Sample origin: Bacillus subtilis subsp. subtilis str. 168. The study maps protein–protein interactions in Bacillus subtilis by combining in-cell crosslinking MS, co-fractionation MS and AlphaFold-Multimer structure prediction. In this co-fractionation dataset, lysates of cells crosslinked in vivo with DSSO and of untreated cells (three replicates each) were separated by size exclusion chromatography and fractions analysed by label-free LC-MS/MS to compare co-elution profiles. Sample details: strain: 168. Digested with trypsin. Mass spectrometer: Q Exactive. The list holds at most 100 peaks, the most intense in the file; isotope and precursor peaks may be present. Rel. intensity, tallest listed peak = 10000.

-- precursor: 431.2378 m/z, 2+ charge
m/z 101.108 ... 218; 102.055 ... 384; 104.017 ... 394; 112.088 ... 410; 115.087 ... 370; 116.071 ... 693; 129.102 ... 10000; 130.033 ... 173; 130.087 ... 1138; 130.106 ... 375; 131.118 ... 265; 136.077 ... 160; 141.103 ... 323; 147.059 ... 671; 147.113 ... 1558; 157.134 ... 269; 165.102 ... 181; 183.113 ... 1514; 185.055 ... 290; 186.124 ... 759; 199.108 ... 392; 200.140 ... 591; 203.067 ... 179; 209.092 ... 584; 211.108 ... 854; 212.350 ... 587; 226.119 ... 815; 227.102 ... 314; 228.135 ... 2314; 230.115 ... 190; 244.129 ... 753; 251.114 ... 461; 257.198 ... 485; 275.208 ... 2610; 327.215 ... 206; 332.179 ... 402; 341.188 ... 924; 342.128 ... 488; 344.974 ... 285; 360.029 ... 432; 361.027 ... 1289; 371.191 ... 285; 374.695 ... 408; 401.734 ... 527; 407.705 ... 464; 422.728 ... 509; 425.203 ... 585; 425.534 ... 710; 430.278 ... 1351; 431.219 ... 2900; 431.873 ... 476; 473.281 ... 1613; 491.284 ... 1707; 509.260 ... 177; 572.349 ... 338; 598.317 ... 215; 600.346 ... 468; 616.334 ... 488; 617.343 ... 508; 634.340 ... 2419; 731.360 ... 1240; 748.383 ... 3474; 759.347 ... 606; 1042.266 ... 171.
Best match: LNE[+14.0157]TDKK (prob. 90%)
PTMs: methylation on E3; Theoretical neutral mass: 860.4603 Da; Error: +0.8 ppm; Explained intensity: 55%; Bonds covered: 5 of 6; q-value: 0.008; Stretches of unproven order: T4-D5
Identified fragments: 147.113 y1 | 275.208 y2 | 491.284 y4 | 634.340 y5 | 748.383 y6 | 374.695 y6++ | 228.135 b2 | 371.191 b3 | 129.102 y1-H2O | 130.087 y1-NH3 | 257.198 y2-H2O | 616.334 y5-H2O | 731.360 y6-NH3 | 211.108 b2-NH3 | 200.140 a2 | 422.728 precursor-NH3++ | 244.129 int DK | 101.108 imm. K | 130.106 y1-H2O M+1